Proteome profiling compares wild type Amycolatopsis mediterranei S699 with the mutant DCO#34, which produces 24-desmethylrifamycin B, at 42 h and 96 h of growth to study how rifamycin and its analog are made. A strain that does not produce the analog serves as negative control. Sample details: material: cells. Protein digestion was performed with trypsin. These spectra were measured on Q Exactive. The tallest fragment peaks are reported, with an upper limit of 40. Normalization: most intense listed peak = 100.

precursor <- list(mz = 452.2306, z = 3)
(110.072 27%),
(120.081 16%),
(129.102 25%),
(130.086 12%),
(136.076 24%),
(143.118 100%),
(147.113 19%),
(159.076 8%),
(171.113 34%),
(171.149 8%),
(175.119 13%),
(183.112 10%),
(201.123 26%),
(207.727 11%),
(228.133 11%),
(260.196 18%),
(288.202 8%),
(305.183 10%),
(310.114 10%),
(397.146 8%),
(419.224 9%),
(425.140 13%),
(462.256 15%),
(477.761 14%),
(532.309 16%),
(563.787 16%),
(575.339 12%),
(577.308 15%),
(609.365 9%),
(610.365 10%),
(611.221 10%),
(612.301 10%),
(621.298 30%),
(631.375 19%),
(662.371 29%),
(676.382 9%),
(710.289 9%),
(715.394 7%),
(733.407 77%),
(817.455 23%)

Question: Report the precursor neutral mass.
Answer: 1353.670 Da, the result of (m/z minus 1.00728) times 3.

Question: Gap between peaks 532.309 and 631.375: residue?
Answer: The gap comes to 99.066. The residue that fits is valine (V), residue mass 99.068.

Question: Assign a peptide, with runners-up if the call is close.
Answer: LDGDHWVLNGTK
Confidence: 99%
Runners-up: n/a

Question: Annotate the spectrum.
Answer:
| m/z | ion |
|---|---|
| 621.298 | y11++ |
| 110.072 | immonium H |
| 201.123 | a2 |
| 129.102 | y1-H2O |
| 817.455 | y7 |
| 631.375 | y6 |
| 147.113 | y1 |
| 563.787 | y10++ |
| 532.309 | y5 |
| 477.761 | y8++ |
| 425.140 | internal-DGDH |
| 130.086 | y1-NH3 |
| 310.114 | internal-GDH |
| 305.183 | y3 |
| 419.224 | y4 |
Probable second peptide in the scan: GIASISDLK, charge 2, m/z 452.26; its peaks: b2 171.113, y2 260.196, y4 462.256, y5 575.339, y6 662.371, y7 733.407